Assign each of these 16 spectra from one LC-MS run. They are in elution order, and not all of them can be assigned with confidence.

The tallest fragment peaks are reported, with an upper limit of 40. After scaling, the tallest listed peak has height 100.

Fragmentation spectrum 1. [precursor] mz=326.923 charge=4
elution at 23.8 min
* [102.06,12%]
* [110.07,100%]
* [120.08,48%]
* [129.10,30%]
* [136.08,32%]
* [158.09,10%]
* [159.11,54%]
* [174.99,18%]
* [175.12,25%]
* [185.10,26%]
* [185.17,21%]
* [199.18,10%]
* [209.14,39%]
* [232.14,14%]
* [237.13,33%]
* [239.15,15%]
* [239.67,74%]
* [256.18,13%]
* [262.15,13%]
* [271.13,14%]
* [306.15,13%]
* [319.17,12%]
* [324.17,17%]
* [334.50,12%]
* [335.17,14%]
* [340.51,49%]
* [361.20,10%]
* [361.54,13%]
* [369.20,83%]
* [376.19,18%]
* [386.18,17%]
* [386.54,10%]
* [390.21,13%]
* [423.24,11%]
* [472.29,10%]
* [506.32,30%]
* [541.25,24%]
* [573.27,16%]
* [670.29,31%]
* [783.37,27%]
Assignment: VSVHVIEGDH(+57.02)R (confidence 75%); else another sequence or form (confidence 25%)
Precursor neutral mass: 1303.663 Da
Marked peaks: immonium E = 102.06; immonium H = 110.07; y1-NH3 = 158.09; a2 = 159.11; y1 = 175.12; y2 2+ = 185.10; int VH-CO = 209.14; int VH = 237.13; y4 2+ = 271.13; int SVH-H2O = 306.15; int SVH = 324.17; y8 3+ = 340.51; y2 = 369.20; b4 = 423.24; y4 = 541.25; y5 = 670.29; y6 = 783.37

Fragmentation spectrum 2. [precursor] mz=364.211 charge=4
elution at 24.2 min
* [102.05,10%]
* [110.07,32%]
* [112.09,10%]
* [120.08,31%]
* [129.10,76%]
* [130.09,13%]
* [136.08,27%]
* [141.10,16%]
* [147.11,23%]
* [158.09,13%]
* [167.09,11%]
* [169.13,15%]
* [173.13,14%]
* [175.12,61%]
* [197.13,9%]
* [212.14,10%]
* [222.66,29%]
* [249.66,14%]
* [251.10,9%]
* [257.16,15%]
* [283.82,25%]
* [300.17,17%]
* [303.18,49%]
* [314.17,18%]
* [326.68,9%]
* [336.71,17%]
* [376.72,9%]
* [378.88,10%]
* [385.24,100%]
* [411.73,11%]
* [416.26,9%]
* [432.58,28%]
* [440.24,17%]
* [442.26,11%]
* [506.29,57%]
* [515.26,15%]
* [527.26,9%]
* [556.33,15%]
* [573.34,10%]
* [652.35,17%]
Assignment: LRHSSALGGASLGAR at M+1 (confidence 75%); else another sequence or form (confidence 25%)
Precursor neutral mass: 1452.815 Da (M+1 peak)
Marked peaks: immonium H = 110.07; immonium R-NH3 = 112.09; y1-NH3 = 158.09; y1 = 175.12; y3 = 303.18; b6 2+ = 326.68; b8 2+ = 411.73; y4 = 416.26; b9 2+ = 440.24; y6-H2O = 556.33; b6 = 652.35

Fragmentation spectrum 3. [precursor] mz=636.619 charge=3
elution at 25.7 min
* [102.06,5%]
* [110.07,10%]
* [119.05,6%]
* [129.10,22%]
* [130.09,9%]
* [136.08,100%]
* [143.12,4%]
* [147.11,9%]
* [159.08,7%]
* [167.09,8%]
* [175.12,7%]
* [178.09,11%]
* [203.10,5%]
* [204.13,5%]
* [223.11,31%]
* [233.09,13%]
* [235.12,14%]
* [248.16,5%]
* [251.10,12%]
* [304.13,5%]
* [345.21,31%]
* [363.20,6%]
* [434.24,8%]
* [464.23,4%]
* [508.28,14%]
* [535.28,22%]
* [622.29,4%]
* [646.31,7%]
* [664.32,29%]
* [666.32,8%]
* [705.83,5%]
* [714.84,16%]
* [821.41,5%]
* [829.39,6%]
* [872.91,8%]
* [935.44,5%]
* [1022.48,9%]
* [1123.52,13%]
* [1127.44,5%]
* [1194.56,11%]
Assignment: TTDLH(+57.02)TC(+57.02)GDSVETASTR (confidence 15%); else TTD(+57.02)LHTC(+57.02)GDSVETASTR (confidence 10%); else TTDLHTC(+57.02)GD(+57.02)SVETASTR (confidence 5%); else (+57.02)-TTDLHTC(+57.02)GDSVETASTR (confidence 5%); else another sequence or form (confidence 65%)
Precursor neutral mass: 1906.835 Da
Marked peaks for the first candidate: immonium E = 102.06; immonium H = 110.07; y1 = 175.12; b2 = 203.10; y3 = 363.20; y4 = 434.24; y5 = 535.28; y6-H2O = 646.31; y6 = 664.32; y10 = 1022.48; b10-H2O = 1127.44

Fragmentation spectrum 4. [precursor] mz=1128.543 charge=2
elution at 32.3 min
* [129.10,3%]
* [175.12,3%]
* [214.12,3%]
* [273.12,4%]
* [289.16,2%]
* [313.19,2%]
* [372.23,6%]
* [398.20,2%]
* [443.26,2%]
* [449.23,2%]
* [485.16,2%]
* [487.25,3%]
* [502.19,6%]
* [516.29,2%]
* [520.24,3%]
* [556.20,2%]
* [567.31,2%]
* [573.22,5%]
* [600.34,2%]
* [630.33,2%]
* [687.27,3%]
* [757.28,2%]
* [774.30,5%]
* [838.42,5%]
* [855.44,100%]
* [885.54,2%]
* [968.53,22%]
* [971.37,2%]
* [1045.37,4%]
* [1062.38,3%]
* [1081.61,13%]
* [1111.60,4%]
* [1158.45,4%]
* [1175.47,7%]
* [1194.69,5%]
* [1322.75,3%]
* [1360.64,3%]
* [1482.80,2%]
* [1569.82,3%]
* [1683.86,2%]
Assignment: (+57.02)-NTNDANSC(+57.02)QIIIPQNQVNR (confidence 40%); else NTND(+57.02)ANSC(+57.02)QIIIPQNQVNR (confidence 5%); else another sequence or form (confidence 55%)
Precursor neutral mass: 2255.071 Da
Marked peaks for the first candidate: y1 = 175.12; int VN = 214.12; b2 = 273.12; y2 = 289.16; b4-NH3 = 485.16; b4 = 502.19; y4 = 516.29; b5-NH3 = 556.20; b5 = 573.22; y5 = 630.33; b6 = 687.27; b7-NH3 = 757.28; b7 = 774.30; y7-NH3 = 838.42; y7 = 855.44; y8 = 968.53; b9-NH3 = 1045.37; b9 = 1062.38; y9 = 1081.61; b10-NH3 = 1158.45; b10 = 1175.47; y10 = 1194.69; y11 = 1322.75; y13 = 1569.82; y14 = 1683.86

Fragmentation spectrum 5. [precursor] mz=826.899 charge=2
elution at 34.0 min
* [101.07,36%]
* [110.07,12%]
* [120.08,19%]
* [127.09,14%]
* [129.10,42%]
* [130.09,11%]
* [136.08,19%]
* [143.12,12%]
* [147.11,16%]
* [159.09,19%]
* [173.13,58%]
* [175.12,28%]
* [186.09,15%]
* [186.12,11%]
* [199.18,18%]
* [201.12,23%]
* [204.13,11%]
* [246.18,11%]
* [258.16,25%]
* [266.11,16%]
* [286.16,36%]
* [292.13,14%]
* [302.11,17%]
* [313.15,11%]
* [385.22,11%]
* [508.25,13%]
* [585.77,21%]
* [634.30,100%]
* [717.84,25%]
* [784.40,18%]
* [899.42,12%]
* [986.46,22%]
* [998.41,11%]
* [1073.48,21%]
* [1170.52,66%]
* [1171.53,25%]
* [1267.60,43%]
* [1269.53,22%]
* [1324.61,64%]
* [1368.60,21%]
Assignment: TVQGPPSSDYIFE(+57.02)R (confidence 75%); else another sequence or form (confidence 25%)
Precursor neutral mass: 1651.783 Da
Marked peaks: immonium Q = 101.07; immonium F = 120.08; immonium Y = 136.08; a2 = 173.13; y1 = 175.12; int QG = 186.09; b2 = 201.12; y3 = 508.25; y9 2+ = 585.77; y10 2+ = 634.30; y12-H2O 2+ = 717.84; y5 = 784.40; y6 = 899.42; y7 = 986.46; y8 = 1073.48; y10 = 1267.60; y11 = 1324.61

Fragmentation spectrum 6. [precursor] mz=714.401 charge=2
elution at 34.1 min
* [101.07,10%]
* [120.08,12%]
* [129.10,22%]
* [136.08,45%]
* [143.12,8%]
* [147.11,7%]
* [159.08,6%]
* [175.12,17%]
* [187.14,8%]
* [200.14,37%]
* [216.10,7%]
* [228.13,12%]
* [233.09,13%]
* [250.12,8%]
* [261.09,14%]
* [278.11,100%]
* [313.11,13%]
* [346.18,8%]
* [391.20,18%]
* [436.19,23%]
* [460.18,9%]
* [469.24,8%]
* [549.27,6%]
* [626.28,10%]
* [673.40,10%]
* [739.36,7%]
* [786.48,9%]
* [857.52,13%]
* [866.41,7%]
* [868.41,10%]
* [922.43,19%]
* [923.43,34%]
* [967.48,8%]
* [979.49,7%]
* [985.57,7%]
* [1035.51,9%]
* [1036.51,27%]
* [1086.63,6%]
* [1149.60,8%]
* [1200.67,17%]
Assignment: (+57.02)-AVNTQALSGAGILR (confidence 65%); else another sequence or form (confidence 35%)
Precursor neutral mass: 1426.787 Da
Marked peaks: a1 = 101.07; y1 = 175.12; a2 = 200.14; int SGA = 216.10; b2 = 228.13; y7 = 673.40; y8 = 786.48; y9 = 857.52; y10 = 985.57; y11 = 1086.63; y12 = 1200.67

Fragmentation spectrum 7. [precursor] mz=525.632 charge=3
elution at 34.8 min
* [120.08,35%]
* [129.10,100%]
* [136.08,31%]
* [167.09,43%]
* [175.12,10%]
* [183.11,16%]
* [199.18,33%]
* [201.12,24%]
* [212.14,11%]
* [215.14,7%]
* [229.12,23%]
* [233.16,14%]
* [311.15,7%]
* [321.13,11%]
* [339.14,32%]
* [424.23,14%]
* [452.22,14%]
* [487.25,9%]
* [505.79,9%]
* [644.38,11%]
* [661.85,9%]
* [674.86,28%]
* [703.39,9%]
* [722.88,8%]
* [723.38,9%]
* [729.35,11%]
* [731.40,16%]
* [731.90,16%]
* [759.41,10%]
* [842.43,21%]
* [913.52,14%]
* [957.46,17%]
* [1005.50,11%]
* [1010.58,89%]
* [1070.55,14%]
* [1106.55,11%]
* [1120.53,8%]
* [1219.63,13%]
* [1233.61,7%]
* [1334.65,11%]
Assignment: ILSGH(+57.02)PPLGFLNPR (confidence 70%); else another sequence or form (confidence 30%)
Precursor neutral mass: 1573.874 Da
Marked peaks: immonium F = 120.08; y1 = 175.12; a2 = 199.18; int SGH(+57.02)-H2O = 321.13; int SGH(+57.02) = 339.14; int LSGH(+57.02) = 452.22; y9 2+ = 505.79; y12 2+ = 674.86; y6 = 703.39; y13 2+ = 731.40; y13 2+ isotope = 731.90; b7 = 759.41; y8 = 913.52; y9 = 1010.58

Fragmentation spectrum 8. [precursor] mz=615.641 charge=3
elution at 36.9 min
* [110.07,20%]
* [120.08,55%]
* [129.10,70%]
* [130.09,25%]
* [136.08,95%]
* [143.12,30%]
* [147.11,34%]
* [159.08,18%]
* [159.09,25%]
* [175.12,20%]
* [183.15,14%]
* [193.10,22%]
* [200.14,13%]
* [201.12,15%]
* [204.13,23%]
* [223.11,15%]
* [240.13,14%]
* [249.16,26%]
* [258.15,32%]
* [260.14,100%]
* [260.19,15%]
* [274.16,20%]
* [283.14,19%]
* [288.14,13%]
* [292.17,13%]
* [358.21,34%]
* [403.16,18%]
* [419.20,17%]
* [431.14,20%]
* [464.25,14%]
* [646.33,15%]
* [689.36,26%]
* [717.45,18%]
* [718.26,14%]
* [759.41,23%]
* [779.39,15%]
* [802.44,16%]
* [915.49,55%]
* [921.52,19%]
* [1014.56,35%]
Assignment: (+43.01)-MLDAEDIVGTLRPDEK (confidence 35%); else another sequence or form (confidence 65%)
Precursor neutral mass: 1843.901 Da
Marked peaks: y1-H2O = 129.10; y1-NH3 = 130.09; y1 = 147.11; y2-H2O = 258.15; a2 = 260.14; b2 = 288.14; b3 = 403.16; int DAED = 431.14; y14 2+ = 779.39; y8 = 915.49; y9 = 1014.56

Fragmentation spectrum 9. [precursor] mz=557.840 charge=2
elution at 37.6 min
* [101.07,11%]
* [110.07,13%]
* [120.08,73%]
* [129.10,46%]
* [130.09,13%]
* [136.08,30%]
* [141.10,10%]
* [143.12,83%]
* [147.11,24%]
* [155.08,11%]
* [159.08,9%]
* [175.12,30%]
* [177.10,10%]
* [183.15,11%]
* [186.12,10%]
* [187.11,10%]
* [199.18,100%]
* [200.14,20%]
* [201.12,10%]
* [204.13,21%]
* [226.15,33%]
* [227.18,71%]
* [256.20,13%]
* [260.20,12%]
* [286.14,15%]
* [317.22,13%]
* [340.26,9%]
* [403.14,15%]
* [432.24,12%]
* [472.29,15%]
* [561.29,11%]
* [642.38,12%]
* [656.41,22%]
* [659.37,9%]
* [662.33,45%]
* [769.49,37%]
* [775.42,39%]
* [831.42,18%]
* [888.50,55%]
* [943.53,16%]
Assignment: ILLITED(+57.02)LK (confidence 60%); else another sequence or form (confidence 40%)
Precursor neutral mass: 1113.665 Da
Marked peaks: y1-H2O = 129.10; y1-NH3 = 130.09; y1 = 147.11; a2 = 199.18; b2 = 227.18; y2 = 260.20; b3 = 340.26; int TED(+57.02) = 403.14; y3 = 432.24; y4 = 561.29; y5 = 662.33; y6 = 775.42; y7 = 888.50

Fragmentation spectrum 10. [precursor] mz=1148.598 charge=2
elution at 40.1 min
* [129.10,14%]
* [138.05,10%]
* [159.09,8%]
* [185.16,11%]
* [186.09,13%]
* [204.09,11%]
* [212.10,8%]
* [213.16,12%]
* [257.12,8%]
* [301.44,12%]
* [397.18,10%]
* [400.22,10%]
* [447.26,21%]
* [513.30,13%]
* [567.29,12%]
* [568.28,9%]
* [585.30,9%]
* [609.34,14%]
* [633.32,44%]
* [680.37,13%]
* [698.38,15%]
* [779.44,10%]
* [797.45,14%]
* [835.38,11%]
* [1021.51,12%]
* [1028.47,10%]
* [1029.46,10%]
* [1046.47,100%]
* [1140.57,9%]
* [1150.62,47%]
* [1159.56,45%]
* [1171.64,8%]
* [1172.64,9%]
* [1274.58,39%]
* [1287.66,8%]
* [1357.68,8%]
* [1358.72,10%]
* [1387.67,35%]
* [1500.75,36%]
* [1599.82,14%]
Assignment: GQNAALEAAIADAEQRGE(+57.02)LAIK (confidence 15%); else GQNAALEAAIADAE(+57.02)QRGELAIK (confidence 15%); else GAGAGGPFAEGLRAGFWPRPAPR at M+1 (confidence 10%); else another sequence or form (confidence 60%)
Precursor neutral mass: 2295.181 Da
Marked peaks for the first candidate: y1-H2O = 129.10; b2 = 186.09; y10 = 1171.64; y10 isotope = 1172.64; y12 = 1357.68

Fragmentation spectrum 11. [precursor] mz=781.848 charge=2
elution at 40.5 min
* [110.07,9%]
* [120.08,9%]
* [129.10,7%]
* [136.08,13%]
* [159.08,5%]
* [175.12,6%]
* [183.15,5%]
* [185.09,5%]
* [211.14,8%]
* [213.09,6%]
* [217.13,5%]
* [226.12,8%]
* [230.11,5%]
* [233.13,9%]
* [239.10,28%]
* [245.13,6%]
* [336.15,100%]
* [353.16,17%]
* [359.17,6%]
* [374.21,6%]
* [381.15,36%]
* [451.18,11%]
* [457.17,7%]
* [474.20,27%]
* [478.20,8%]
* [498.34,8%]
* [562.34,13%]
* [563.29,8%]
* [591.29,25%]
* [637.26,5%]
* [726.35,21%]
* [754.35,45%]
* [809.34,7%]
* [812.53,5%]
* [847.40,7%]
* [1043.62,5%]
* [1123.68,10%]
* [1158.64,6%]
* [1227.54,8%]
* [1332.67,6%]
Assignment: unassigned
Precursor neutral mass: 1561.681 Da

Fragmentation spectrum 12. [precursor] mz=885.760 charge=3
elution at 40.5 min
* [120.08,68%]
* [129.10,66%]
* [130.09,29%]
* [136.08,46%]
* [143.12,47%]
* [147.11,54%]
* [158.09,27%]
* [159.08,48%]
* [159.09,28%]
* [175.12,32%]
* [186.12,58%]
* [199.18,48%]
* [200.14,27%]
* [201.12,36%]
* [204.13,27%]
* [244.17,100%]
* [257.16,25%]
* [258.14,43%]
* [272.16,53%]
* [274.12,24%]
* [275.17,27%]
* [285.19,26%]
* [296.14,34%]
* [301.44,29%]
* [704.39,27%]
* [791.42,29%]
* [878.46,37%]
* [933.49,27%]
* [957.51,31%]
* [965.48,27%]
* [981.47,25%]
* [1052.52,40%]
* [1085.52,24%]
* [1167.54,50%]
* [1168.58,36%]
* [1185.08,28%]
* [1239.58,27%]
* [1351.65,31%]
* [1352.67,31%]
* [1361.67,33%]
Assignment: LLEAGEDFSLGD(+57.02)ALDSSSSSQTIQK (confidence 10%); else LLEAGED(+57.02)FSLGDALDSSSSSQTIQK (confidence 10%); else LLEAGE(+57.02)DFSLGDALDSSSSSQTIQK (confidence 5%); else LLE(+57.02)AGEDFSLGDALDSSSSSQTIQK (confidence 5%); else another sequence or form (confidence 70%)
Precursor neutral mass: 2654.258 Da
Marked peaks for the first candidate: immonium F = 120.08; y1-H2O = 129.10; y1-NH3 = 130.09; y1 = 147.11; a2 = 199.18; y2-H2O = 257.16; y2-NH3 = 258.14; y2 = 275.17; y6 = 704.39; y7 = 791.42; y8 = 878.46; y9 = 965.48; y10 = 1052.52; y11 = 1167.54; y13 = 1351.65; y13 isotope = 1352.67

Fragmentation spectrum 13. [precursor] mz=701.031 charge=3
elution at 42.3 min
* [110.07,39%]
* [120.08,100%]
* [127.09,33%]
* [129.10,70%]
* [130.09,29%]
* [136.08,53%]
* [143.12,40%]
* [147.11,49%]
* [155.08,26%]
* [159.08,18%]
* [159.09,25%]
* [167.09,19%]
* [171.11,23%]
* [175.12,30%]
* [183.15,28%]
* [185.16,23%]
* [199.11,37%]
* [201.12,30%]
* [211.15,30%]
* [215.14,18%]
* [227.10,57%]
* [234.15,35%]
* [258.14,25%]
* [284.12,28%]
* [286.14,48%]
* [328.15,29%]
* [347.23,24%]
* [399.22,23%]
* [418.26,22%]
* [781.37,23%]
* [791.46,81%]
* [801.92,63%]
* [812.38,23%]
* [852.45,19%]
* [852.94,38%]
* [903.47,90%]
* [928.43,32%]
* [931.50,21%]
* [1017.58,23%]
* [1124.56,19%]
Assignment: LGPETPLAMDHFPYLALSK at M+1 (confidence 90%)
Modified residues: none
Monoisotopic mass: 2099.0761 Da
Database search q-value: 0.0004
Precursor neutral mass: 2100.071 Da (M+1 peak)
Stretches of unproven order: L1-G2, P3-E4, P6-F12, P13-L15
Marked peaks: immonium H = 110.07; immonium F = 120.08; int GP-CO = 127.09; y1-H2O = 129.10; y1-NH3 = 130.09; immonium Y = 136.08; a2 = 143.12; y1 = 147.11; int GP = 155.08; b2 = 171.11; int PL-CO = 183.15; int TP = 199.11; y4-NH3 2+ = 201.12; int PL = 211.15; int PE = 227.10; y2 = 234.15; int GPE = 284.12; int PET = 328.15; y3 = 347.23; y4 = 418.26; y7 = 791.46; y14 2+ = 801.92; y15 2+ = 852.45; y15 2+ isotope = 852.94

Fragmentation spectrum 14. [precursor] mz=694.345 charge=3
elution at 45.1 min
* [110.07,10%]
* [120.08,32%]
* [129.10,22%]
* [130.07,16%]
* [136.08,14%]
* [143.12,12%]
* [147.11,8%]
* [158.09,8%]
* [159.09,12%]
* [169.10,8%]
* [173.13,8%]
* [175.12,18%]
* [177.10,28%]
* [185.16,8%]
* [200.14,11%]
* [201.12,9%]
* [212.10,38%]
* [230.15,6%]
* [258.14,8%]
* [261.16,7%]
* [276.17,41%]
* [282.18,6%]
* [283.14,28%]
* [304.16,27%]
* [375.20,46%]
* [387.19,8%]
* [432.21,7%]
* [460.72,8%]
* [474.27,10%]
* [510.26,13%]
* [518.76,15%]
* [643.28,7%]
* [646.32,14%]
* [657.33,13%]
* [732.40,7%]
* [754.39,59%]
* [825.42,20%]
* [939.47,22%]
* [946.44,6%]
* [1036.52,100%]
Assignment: (+57.02)-FVAVGDWGGVPNAPFYTAR (confidence 70%); else another sequence or form (confidence 30%)
Precursor neutral mass: 2080.013 Da
Marked peaks: immonium F = 120.08; immonium Y = 136.08; y1-NH3 = 158.09; immonium W = 159.09; int AP = 169.10; y1 = 175.12; a1 = 177.10; int PN = 212.10; a2 = 276.17; int PNA = 283.14; b2 = 304.16; b3 = 375.20; b4 = 474.27; y9 2+ = 518.76; b6 = 646.32; y6 = 754.39; y7 = 825.42; y8 = 939.47; b9 = 946.44; y9 = 1036.52

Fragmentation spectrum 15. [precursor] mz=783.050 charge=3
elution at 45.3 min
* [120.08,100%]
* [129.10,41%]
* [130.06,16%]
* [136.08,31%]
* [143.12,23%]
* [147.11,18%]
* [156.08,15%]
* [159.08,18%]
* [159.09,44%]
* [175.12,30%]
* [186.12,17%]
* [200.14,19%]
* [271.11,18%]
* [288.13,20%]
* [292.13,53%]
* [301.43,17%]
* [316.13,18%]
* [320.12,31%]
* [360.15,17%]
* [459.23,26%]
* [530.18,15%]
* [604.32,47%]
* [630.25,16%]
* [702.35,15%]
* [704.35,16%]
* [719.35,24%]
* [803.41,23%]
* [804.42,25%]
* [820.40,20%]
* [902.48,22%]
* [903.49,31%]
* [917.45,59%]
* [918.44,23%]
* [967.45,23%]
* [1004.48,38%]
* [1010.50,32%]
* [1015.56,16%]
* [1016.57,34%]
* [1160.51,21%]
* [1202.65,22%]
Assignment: D(+57.02)FVVQHLNWFSPTDGVIC(+57.02)R (confidence 20%); else (+57.02)-DFVVQHLNWFSPTDGVIC(+57.02)R (confidence 20%); else another sequence or form (confidence 60%)
Precursor neutral mass: 2346.128 Da
Marked peaks for the first candidate: immonium F = 120.08; immonium W = 159.09; y1 = 175.12; a2 = 292.13; b2 = 320.12; y8 2+ = 459.23; y5 = 604.32; y6 = 719.35; y7 = 820.40; y8 = 917.45; y9 = 1004.48; b8 = 1010.50

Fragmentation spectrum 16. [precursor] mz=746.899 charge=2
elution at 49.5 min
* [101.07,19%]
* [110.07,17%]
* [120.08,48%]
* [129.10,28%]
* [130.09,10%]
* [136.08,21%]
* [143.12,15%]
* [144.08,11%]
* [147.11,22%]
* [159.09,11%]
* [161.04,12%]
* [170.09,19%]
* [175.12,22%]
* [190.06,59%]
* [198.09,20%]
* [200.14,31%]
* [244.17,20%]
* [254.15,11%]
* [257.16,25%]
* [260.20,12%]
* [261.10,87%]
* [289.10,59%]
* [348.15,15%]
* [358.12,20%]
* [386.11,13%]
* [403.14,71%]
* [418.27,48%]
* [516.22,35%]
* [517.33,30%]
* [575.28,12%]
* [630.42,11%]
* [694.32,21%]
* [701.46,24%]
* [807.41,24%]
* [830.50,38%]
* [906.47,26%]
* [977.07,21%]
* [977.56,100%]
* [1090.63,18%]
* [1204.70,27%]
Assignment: (+57.02)-C(+57.02)ANLFEALVGTLK (confidence 30%); else another sequence or form (confidence 70%)
Precursor neutral mass: 1491.783 Da
Marked peaks: immonium F = 120.08; y1-H2O = 129.10; y1-NH3 = 130.09; y1 = 147.11; a1 = 190.06; y2 = 260.20; a2 = 261.10; b2 = 289.10; int FEA = 348.15; b3-NH3 = 386.11; b3 = 403.14; y4 = 418.27; b4 = 516.22; y5 = 517.33; y6 = 630.42; y7 = 701.46; y8 = 830.50; y9 = 977.56; y11 = 1204.70

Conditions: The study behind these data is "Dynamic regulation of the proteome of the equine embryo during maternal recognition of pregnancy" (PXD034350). The sample originates from Equus caballus. Sample details: material: embryo (conceptus). Proteins were subjected to digestion with trypsin. The instrument was Q Exactive HF, and the fragmentation method was HCD.